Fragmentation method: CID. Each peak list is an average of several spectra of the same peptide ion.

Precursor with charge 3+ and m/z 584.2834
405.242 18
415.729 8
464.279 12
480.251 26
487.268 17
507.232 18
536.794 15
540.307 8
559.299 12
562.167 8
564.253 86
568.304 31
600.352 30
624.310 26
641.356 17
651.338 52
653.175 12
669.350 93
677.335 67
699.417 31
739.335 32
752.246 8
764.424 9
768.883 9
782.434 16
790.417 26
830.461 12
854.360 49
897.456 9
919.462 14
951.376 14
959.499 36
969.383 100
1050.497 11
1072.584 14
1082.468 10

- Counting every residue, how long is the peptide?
  The peptide is 14 residues long.

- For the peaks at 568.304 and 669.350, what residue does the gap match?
  Delta = 101.046; match: threonine (T) (residue mass 101.048).

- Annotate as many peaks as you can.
  969.383	y8
669.350	b5
564.253	b9^2
651.338	b5-H2O
854.360	y7
739.335	y6
568.304	b4
624.310	y5
405.242	b3
641.356	a5
782.434	b6
951.376	y8-H2O
464.279	y4
1082.468	y9
764.424	b6-H2O
897.456	b7
540.307	a4

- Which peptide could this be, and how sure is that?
  KYIYTIDDDC(+57.02)FVAK
Est. probability: 99%

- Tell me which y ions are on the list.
  y4, y5, y6, y7, y8 and y9.